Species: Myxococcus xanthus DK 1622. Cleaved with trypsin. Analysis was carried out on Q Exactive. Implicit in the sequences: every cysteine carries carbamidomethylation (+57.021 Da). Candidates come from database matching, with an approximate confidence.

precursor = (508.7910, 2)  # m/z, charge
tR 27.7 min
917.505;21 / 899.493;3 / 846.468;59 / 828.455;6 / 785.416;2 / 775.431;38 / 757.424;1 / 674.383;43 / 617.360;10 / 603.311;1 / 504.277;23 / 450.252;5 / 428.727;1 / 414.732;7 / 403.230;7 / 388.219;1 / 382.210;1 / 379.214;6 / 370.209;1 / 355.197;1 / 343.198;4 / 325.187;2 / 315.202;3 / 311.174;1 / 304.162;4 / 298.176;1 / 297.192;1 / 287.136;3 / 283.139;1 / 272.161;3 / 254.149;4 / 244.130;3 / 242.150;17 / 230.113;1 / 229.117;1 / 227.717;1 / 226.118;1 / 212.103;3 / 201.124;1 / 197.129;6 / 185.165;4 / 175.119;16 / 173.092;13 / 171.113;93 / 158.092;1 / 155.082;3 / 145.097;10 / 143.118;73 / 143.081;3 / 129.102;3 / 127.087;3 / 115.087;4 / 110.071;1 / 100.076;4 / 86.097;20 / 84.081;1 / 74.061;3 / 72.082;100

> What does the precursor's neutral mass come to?
1015.567 Da [(m/z − 1.00728) × 2].

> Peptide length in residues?
Residues: 10.

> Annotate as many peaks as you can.
y1+: 175.119
y2+: 304.162
y3+: 403.230
y4+: 504.277
y5+: 617.360
y6+: 674.383
y7+: 775.431
y7++: 388.219
y8+: 846.468
y9+: 917.505
b2+: 171.113
b3+: 242.150
b4+: 343.198
y1-NH3+: 158.092
y2-NH3+: 287.136
y7-H2O+: 757.424
y7-H2O++: 379.214
y8-H2O+: 828.455
y8-H2O++: 414.732
y9-H2O+: 899.493
y9-H2O++: 450.252
b4-H2O+: 325.187
b5-H2O+: 382.210
a2+: 143.118
a4+: 315.202
internal AA-CO: 115.087
internal AA: 143.081
internal AT-CO: 145.097
internal AT-H2O: 155.082
internal AT: 173.092
internal TV: 201.124
internal ATG-H2O: 212.103
internal AAT-H2O: 226.118
internal VE: 229.117
internal ATG: 230.113
internal AAT: 244.130
internal TGL-H2O: 254.149
internal TGL: 272.161
imm(V): 72.082
imm(T): 74.061
imm(L/I): 86.097

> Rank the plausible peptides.
#1 VAATGLTVER (confidence 99%)

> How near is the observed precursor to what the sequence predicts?
Using the theoretical m/z of 508.7904, one obtains an error of +1.2 ppm.

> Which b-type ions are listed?
b2, b3 and b4.

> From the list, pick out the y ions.
y1, y2, y3, y4, y5, y6, y7, y8 and y9.

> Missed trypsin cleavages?
None present.